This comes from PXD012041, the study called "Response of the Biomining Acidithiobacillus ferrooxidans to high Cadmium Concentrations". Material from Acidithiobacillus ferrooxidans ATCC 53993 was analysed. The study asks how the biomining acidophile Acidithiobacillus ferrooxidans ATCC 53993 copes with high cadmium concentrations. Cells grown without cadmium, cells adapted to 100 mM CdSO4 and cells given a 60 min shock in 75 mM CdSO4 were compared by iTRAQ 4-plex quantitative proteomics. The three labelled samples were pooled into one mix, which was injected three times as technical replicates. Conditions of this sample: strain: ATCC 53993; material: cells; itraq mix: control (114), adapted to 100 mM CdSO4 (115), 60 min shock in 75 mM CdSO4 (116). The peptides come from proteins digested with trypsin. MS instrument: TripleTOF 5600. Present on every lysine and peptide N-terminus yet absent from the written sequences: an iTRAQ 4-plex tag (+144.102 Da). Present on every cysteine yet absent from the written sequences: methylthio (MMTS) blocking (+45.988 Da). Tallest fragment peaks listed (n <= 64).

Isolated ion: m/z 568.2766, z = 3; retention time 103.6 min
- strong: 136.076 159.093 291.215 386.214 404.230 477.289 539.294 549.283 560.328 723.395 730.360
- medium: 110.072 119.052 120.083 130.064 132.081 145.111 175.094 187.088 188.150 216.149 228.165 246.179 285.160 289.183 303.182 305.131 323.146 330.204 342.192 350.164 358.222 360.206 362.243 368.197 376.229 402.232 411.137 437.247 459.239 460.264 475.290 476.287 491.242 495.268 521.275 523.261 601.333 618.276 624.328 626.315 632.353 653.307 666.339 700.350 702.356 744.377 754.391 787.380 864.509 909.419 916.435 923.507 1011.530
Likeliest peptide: ASTYYWYM[+15.9949]WK 0.99
Mods: oxidation on M8; Molecular formula: C78[13C]6H111N15[15N]2O19S; Calculated mass: 1701.8105 Da; Precursor error: -1.5 ppm; Backbone bonds with an ion: 8 of 9; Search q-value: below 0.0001; Neutral mass: 1701.808 Da; Order not fixed by the main ion series: none
Fragment assignments:
ion	m/z
b3-H2O	386.214
y1	291.215
y2	477.289
imm(Y)	136.076
imm(W)	159.093
b3	404.230
b4-H2O	549.283
b5	730.360
y4-CH4SO	723.395
a5	702.356
intact tag	145.111
y4	787.380
b1	216.149
a3	376.229
y2-NH3	460.264
b2	303.182
y3	624.328
b6	916.435
a1	188.150